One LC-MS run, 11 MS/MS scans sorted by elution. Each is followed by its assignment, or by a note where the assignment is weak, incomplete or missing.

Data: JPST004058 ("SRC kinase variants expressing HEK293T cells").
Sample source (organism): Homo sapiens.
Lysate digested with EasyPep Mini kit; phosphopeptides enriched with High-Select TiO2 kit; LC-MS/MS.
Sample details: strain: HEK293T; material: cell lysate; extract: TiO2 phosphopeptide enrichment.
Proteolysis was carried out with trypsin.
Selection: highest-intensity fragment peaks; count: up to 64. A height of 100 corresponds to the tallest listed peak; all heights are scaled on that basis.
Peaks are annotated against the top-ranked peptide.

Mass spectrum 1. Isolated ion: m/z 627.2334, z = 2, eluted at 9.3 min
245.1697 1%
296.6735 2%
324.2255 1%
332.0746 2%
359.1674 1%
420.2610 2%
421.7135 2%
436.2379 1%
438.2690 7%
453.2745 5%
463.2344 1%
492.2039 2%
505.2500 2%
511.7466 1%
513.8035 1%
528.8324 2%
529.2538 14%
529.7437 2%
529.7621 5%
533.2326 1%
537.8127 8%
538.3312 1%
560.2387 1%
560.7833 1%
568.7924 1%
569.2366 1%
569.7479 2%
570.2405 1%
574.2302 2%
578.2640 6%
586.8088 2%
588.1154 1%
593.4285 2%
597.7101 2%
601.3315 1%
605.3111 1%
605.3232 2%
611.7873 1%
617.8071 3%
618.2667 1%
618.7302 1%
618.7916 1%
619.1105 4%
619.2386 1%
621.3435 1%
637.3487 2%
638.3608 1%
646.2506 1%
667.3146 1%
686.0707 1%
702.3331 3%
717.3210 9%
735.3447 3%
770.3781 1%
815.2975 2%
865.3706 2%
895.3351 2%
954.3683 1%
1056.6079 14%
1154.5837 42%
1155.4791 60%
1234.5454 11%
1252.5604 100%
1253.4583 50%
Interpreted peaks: b3 +RSD (359.1674); p-17^2 (618.7302); p (1253.4583)
Leading candidate: RSDS(ph)VSAS(ph)ER (long shot); RSDS(ph)VS(ph)ASER (long shot); RSDSVS(ph)AS(ph)ER (long shot)

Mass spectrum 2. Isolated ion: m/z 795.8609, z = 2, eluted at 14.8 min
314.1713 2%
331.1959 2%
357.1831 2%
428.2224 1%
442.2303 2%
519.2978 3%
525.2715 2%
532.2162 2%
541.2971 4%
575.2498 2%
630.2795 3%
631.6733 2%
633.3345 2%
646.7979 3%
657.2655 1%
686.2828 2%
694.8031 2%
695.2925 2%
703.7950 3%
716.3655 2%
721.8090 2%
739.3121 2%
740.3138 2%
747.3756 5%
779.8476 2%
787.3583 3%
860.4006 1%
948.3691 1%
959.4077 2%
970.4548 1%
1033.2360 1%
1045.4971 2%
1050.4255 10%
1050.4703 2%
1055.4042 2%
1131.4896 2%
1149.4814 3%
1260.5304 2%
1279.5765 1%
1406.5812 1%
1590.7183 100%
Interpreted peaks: y4 (519.2978); y5 +N (633.3345); y8 +SSY(ph) (1050.4255); y9 +V (1149.4814); y9^2 (575.2498); y11 +EQ (1406.5812); y11^2 (703.7950); y12^2 +A (739.3121); b3 +LAE (314.1713); b4 +Q (442.2303); b5 +V (541.2971); y9-18 (1131.4896); y10-17 (1260.5304); y10-18^2 (630.2795); y11-18^2 (694.8031); y11-17^2 (695.2925); b9-17 (1055.4042); p-17^2 (787.3583); p (1590.7183)
Leading candidate: LAEQVSSY(ph)NESKR (very likely); LAEQVSS(ph)YNESKR (long shot)
Modified residues: phosphorylation on Y8 | Organism: Homo sapiens

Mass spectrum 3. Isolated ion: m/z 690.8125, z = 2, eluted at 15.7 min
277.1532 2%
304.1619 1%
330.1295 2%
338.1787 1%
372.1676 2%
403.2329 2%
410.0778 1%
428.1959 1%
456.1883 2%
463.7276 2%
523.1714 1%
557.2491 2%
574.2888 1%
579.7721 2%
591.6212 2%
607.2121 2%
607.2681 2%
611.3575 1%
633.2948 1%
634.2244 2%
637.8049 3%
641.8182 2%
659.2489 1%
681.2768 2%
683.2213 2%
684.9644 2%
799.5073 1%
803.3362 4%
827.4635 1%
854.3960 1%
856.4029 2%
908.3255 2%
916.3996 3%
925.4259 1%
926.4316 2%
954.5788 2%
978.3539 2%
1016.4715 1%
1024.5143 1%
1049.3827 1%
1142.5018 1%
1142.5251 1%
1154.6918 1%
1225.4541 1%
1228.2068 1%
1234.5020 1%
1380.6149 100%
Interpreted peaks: y6 (611.3575); y7 +Y(ph) (854.3960); y8 +A (925.4259); y9 +V (1024.5143); b3 +Y(ph)IV (456.1883); b7 (978.3539); b8 +A (1049.3827); b10 +GK (1234.5020); a3 (428.1959); p-98^2 (641.8182); p (1380.6149)
Leading candidate: Y(ph)IVAY(ph)HAAGKK (very likely)
Modified residues: phosphorylation on Y1 and phosphorylation on Y5 | Organism: Homo sapiens

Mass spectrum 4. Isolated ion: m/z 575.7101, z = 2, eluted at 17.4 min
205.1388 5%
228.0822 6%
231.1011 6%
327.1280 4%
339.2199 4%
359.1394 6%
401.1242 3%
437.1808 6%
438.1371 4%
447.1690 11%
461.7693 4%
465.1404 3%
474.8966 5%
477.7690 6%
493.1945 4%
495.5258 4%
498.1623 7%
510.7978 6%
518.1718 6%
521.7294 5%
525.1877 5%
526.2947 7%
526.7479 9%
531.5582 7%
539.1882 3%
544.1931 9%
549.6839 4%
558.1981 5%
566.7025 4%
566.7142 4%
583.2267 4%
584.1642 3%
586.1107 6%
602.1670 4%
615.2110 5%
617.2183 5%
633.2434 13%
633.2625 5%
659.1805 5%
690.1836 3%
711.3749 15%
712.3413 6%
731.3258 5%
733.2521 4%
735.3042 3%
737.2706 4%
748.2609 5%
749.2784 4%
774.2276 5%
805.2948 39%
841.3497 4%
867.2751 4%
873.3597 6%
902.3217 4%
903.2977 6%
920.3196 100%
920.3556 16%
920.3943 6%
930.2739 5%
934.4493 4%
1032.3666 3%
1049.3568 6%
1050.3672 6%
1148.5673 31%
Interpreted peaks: y3 +Y(ph)GK (447.1690); y4 +W (633.2434); y5 +D (748.2609); y6 +G (805.2948); y7 +D (920.3196); y8 +E (1049.3568); y8^2 (525.1877); b2 +TE (231.1011); b5 +DGD (518.1718); y7-18 (902.3217); y7-17 (903.2977); p-18^2 (566.7025); internal GDWY(ph) (602.1670); y8 M+1 (1050.3672)
Leading candidate: TEDGDWY(ph)GK (near certain)
Modified residues: phosphorylation on Y7

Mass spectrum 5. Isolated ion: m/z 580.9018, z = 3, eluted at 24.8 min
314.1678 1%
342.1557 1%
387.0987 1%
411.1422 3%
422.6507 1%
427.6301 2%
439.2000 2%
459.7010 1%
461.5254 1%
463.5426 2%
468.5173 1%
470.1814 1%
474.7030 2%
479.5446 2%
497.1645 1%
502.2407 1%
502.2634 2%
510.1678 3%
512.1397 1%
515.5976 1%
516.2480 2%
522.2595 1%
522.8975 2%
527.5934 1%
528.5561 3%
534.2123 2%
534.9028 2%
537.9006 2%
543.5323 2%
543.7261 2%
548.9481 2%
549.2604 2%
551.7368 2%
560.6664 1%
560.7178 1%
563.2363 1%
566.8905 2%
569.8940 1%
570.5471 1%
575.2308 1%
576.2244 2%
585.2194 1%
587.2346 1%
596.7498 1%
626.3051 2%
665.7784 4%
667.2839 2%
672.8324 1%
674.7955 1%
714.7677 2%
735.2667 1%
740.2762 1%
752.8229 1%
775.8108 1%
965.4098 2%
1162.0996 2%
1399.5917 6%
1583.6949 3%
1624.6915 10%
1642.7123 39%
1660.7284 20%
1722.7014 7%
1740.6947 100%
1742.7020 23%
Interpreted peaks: y6 (965.4098); y7^2 +H (551.7368); y9^2 +PM (665.7784); b3 +SRS(ph) (411.1422); b7^2 (470.1814); b10^2 +MY(ph)R (735.2667); y10-98 (1399.5917); y10-18^2 (740.2762); p-17^3 (575.2308); p (1740.6947)
Leading candidate: SRS(ph)PMHYMY(ph)RPR (long shot); SRS(ph)PMHY(ph)MYRPR (long shot); S(ph)RSPMHYMY(ph)RPR (long shot); S(ph)RSPMHY(ph)MYRPR (long shot)
Organism: Homo sapiens

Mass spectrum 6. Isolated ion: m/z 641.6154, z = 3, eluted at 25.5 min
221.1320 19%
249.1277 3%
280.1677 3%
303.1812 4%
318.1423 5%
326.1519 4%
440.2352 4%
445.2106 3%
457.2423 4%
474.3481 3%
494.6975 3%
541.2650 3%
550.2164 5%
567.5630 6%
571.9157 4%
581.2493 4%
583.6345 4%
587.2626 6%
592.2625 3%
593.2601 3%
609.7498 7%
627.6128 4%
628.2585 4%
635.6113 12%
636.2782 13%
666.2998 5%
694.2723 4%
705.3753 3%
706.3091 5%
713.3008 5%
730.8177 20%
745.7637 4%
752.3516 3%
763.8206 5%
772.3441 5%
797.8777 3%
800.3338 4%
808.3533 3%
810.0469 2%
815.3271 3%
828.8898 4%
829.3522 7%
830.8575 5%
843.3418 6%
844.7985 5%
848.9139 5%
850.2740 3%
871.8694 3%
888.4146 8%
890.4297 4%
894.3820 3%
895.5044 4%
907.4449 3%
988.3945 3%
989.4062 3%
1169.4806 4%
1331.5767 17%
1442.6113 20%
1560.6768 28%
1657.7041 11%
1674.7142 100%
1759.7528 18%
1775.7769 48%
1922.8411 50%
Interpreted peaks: y7 (988.3945); y7^2 (494.6975); y9^2 +TE (609.7498); y10 +I (1331.5767); y10^2 (666.2998); y12 +TQ (1560.6768); y13 +N (1674.7142); y14 +T (1775.7769); b2 +FT (249.1277); b5 +NTQ (592.2625); y8-18^2 (550.2164); y11-17 (1442.6113); y13-17 (1657.7041); y13-17^2 (829.3522); a2 (221.1320); p-18^3 (635.6113); p (1922.8411); internal NTQI (457.2423); y7 M+1 (989.4062)
Leading candidate: FTNTQITEHY(ph)STC(cam)IK (very likely)
Modified residues: phosphorylation on Y10 and carbamidomethylation on C13 | Organism: Homo sapiens

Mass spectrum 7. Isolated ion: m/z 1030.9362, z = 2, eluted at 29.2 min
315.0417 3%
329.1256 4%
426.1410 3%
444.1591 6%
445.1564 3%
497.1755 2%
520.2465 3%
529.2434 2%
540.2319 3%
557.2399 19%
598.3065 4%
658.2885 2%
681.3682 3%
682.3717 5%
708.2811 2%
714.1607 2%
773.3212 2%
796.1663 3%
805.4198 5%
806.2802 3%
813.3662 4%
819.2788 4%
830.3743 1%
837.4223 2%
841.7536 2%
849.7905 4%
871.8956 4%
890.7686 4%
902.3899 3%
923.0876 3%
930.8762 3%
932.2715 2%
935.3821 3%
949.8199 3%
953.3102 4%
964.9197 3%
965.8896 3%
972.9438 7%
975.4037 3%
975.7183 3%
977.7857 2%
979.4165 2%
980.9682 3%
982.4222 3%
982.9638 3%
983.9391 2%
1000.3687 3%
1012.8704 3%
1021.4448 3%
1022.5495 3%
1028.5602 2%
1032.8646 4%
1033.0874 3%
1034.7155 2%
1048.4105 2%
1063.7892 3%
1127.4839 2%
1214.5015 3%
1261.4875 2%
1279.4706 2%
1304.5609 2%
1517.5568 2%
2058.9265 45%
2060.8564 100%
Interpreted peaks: y6 (681.3682); y8 +SS(ph) (935.3821); y15^2 (930.8762); b3 +ISY(ph) (444.1591); b4 +I (557.2399); y8-98 (837.4223); y16-17^2 (965.8896); b3-18 (426.1410); a4 (529.2434); p (2060.8564)
Leading candidate: ISY(ph)IPDEEVSS(ph)PSPPQR (toss-up); ISY(ph)IPDEEVS(ph)SPSPPQR (long shot)
Organism: Homo sapiens

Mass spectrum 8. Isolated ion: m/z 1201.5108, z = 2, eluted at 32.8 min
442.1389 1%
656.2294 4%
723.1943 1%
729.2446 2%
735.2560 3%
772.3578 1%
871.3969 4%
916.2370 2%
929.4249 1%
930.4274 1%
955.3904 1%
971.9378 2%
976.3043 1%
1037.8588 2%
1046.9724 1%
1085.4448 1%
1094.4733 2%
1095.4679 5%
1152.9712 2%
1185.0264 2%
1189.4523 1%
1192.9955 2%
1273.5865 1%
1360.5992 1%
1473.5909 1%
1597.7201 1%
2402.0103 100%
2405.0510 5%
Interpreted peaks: y9 (929.4249); y12 +C(cam)IA (1273.5865); y13 +S (1360.5992); y20^2 (1094.4733); b5 (656.2294); b8 +GLE (955.3904); b13 (1473.5909); y20-18^2 (1085.4448); p-17^2 (1192.9955); p (2402.0103); y9 M+1 (930.4274)
Leading candidate: VDPTY(ph)GLESSC(cam)IAGTGPDEPEK (very likely)
Modified residues: phosphorylation on Y5 and carbamidomethylation on C11 | Organism: Homo sapiens

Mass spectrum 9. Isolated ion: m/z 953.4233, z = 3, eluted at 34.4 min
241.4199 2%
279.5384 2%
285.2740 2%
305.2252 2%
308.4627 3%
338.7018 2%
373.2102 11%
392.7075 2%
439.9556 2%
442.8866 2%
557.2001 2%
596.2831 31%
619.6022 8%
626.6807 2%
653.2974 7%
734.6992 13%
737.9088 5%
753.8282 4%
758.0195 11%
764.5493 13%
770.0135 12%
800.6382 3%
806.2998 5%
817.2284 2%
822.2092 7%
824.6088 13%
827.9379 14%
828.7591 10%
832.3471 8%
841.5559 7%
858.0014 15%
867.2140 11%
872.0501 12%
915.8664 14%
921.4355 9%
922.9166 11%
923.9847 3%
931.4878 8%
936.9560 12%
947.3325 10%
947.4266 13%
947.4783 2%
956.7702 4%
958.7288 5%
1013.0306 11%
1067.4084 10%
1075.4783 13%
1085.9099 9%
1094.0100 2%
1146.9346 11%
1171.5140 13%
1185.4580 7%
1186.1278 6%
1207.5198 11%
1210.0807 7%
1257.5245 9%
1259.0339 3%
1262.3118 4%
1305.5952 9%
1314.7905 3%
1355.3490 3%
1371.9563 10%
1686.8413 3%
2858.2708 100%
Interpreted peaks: y3 +PEK (373.2102); y9^2 (596.2831); y10 +N (1305.5952); y10^2 (653.2974); y19^2 (1171.5140); y21^2 +TA (1257.5245); y17-18^2 (1075.4783); p-18^3 (947.4266); p (2858.2708)
Leading candidate: SASVTASSES(ph)PVEIQNPY(ph)LHVEPEK (toss-up); SASVTASS(ph)ESPVEIQNPY(ph)LHVEPEK (long shot); SASVTAS(ph)SESPVEIQNPY(ph)LHVEPEK (long shot); S(ph)ASVTASSESPVEIQNPY(ph)LHVEPEK (long shot)

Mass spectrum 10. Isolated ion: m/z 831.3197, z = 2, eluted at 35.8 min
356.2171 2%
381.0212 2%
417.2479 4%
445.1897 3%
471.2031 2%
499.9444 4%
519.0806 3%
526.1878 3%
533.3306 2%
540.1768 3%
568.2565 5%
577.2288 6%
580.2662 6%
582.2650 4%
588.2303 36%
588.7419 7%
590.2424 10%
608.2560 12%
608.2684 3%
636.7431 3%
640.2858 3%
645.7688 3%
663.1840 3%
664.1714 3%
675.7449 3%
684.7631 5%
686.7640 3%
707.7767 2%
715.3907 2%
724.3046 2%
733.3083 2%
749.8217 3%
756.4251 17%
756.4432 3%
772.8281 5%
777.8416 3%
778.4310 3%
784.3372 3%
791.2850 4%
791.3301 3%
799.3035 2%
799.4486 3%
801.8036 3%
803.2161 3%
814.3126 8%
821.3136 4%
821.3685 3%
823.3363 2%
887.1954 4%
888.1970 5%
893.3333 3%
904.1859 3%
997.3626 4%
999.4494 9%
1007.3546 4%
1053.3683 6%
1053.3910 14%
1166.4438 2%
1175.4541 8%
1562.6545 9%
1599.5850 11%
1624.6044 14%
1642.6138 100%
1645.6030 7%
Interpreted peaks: y7 (893.3333); y8 +N (1007.3546); y10 +PA (1175.4541); y10^2 (588.2303); y11-18^2 (636.7431)
Leading candidate: (pyro)-QM(ox)LDPANY(ph)GTGMER (toss-up); (pyro)-QM(ox)LDPANYGT(ph)GMER (long shot)

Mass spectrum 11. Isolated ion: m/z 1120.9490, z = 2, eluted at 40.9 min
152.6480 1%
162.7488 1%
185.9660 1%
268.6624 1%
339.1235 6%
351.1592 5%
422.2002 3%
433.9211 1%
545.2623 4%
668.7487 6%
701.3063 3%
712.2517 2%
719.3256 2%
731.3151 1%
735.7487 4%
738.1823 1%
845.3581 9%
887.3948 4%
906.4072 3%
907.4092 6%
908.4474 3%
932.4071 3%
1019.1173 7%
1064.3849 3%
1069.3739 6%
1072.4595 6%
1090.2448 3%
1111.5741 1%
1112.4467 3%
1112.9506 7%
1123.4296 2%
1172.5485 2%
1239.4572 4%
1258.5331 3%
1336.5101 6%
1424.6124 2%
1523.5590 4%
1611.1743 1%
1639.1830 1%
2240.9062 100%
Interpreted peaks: y10 (1239.4572); y11 +P (1336.5101); y11^2 (668.7487); b8 (719.3256); b12 (1172.5485); y12-98 (1424.6124); b8-18 (701.3063); b9-18 (887.3948); p-17^2 (1112.4467); p (2240.9062); p-17^2 M+1 (1112.9506)
Leading candidate: SSATSGDIWPGLSAY(ph)DNS(ph)PR (toss-up); SSATSGDIWPGLS(ph)AYDNS(ph)PR (long shot)